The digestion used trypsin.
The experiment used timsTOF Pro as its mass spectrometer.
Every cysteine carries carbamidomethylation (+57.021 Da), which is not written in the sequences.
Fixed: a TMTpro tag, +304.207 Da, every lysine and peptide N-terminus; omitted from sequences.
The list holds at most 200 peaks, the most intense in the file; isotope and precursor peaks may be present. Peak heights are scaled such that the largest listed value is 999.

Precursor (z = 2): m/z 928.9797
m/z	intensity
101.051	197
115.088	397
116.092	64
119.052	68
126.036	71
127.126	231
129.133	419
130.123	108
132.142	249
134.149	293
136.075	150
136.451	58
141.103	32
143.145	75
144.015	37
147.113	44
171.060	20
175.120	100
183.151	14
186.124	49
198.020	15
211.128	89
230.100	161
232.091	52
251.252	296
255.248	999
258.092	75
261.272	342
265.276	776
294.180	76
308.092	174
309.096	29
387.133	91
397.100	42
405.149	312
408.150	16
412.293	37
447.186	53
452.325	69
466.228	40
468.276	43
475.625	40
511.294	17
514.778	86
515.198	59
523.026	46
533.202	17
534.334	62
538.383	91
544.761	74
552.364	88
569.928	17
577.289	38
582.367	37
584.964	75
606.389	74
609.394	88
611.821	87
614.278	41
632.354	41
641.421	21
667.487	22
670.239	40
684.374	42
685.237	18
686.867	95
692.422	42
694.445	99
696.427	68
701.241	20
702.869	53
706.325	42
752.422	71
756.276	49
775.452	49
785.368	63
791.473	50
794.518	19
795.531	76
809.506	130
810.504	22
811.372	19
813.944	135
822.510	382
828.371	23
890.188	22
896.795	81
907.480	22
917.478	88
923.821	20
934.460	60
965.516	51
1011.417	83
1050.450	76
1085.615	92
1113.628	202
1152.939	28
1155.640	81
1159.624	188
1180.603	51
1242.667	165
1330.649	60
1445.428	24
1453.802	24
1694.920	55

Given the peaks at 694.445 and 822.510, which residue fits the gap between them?
Here the gap is 128.065, a match for glutamine (Q) with its residue mass of 128.059.

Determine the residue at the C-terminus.
Glutamate (E).

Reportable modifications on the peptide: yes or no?
Nope.

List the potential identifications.
YLLQYQEPIPCE [90%]

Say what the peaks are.
* 127.126 = reporter
* 129.133 = reporter
* 132.142 = reporter
* 134.149 = reporter
* 136.075 = imm Y
* 308.092 = y2
* 309.096 = y2 iso1
* 387.133 = y3-H2O
* 405.149 = y3
* 468.276 = b1
* 694.445 = b3
* 822.510 = b4
* 1113.628 = b6
* 1242.667 = b7

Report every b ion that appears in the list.
b1, b3, b4, b6 and b7.

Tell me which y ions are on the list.
y2 and y3.